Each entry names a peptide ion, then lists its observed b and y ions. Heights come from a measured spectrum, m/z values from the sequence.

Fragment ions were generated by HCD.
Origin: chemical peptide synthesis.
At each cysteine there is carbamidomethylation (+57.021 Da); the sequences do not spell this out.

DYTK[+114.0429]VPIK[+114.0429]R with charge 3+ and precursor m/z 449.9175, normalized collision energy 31
x=175.119 | y=70 | ion=y1
x=279.098 | y=90 | ion=b2
x=314.200 | y=220 | ion=y4(2+)
x=380.145 | y=30 | ion=b3
x=417.257 | y=170 | ion=y2
x=530.341 | y=130 | ion=y3
x=535.327 | y=30 | ion=y7(2+)
x=622.283 | y=30 | ion=b4
x=627.394 | y=1000 | ion=y4
x=721.352 | y=10 | ion=b5
x=726.462 | y=140 | ion=y5

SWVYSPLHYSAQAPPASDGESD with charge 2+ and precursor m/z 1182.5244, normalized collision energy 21
x=274.119 | y=20 | ion=b2
x=373.187 | y=40 | ion=b3
x=522.168 | y=40 | ion=y5
x=536.250 | y=30 | ion=b4
x=609.200 | y=90 | ion=y6
x=623.282 | y=20 | ion=b5
x=777.290 | y=60 | ion=y8
x=874.342 | y=1000 | ion=y9
x=878.428 | y=20 | ion=b16(2+)
x=914.903 | y=20 | ion=y18(2+)
x=921.944 | y=20 | ion=b17(2+)
x=945.380 | y=150 | ion=y10
x=970.478 | y=20 | ion=b8
x=979.458 | y=20 | ion=b18(2+)
x=996.435 | y=30 | ion=y19(2+)
x=1072.490 | y=50 | ion=b20(2+)
x=1116.006 | y=40 | ion=b21(2+)
x=1144.475 | y=20 | ion=y12
x=1220.573 | y=30 | ion=b10
x=1291.611 | y=50 | ion=b11
x=1419.669 | y=90 | ion=b12
x=1490.706 | y=440 | ion=b13
x=1587.759 | y=20 | ion=b14
x=1755.849 | y=20 | ion=b16

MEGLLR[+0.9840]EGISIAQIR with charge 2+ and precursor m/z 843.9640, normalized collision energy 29
x=175.119 | y=100 | ion=y1
x=261.090 | y=60 | ion=b2
x=288.203 | y=80 | ion=y2
x=318.112 | y=450 | ion=b3
x=431.196 | y=320 | ion=b4
x=487.299 | y=340 | ion=y4
x=544.280 | y=100 | ion=b5
x=687.415 | y=600 | ion=y6
x=800.499 | y=110 | ion=y7
x=857.520 | y=750 | ion=y8
x=986.563 | y=1000 | ion=y9
x=1143.648 | y=300 | ion=y10
x=1256.732 | y=180 | ion=y11

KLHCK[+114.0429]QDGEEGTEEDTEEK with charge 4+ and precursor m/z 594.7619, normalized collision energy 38
x=127.087 | y=30 | ion=b3(3+)
x=147.113 | y=300 | ion=y1
x=203.103 | y=180 | ion=y3(2+)
x=242.186 | y=160 | ion=b2
x=276.155 | y=730 | ion=y2
x=379.245 | y=360 | ion=b3
x=405.198 | y=220 | ion=y3
x=455.240 | y=110 | ion=b6(2+)
x=506.246 | y=710 | ion=y4
x=512.753 | y=190 | ion=b7(2+)
x=539.276 | y=210 | ion=b4
x=541.264 | y=160 | ion=b8(2+)
x=605.785 | y=330 | ion=b9(2+)
x=621.273 | y=920 | ion=y5
x=670.307 | y=280 | ion=b10(2+)
x=698.817 | y=240 | ion=b11(2+)
x=750.315 | y=1000 | ion=y6
x=879.358 | y=510 | ion=y7
x=909.472 | y=110 | ion=b6
x=1024.499 | y=110 | ion=b7
x=1339.606 | y=70 | ion=b10

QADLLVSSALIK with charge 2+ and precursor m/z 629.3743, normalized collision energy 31
x=147.113 | y=120 | ion=y1
x=200.103 | y=700 | ion=b2
x=260.197 | y=130 | ion=y2
x=315.130 | y=1000 | ion=b3
x=373.281 | y=100 | ion=y3
x=428.214 | y=270 | ion=b4
x=444.318 | y=60 | ion=y4
x=531.350 | y=140 | ion=y5
x=541.298 | y=120 | ion=b5
x=618.382 | y=630 | ion=y6
x=640.366 | y=30 | ion=b6
x=717.451 | y=940 | ion=y7
x=830.535 | y=710 | ion=y8
x=943.619 | y=230 | ion=y9
x=1058.646 | y=720 | ion=y10

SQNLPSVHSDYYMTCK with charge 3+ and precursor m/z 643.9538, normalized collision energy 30
x=147.113 | y=50 | ion=y1
x=216.098 | y=510 | ion=b2
x=307.143 | y=110 | ion=y2
x=330.141 | y=200 | ion=b3
x=408.191 | y=100 | ion=y3
x=443.225 | y=50 | ion=b4
x=539.232 | y=60 | ion=y4
x=602.742 | y=140 | ion=y9(2+)
x=652.276 | y=50 | ion=y10(2+)
x=695.792 | y=70 | ion=y11(2+)
x=702.295 | y=50 | ion=y5
x=744.318 | y=1000 | ion=y12(2+)
x=800.860 | y=130 | ion=y13(2+)
x=857.882 | y=200 | ion=y14(2+)
x=865.358 | y=50 | ion=y6
x=980.385 | y=40 | ion=y7
x=1067.417 | y=160 | ion=y8
x=1204.476 | y=130 | ion=y9
x=1303.545 | y=10 | ion=y10
x=1390.577 | y=30 | ion=y11
x=1487.629 | y=60 | ion=y12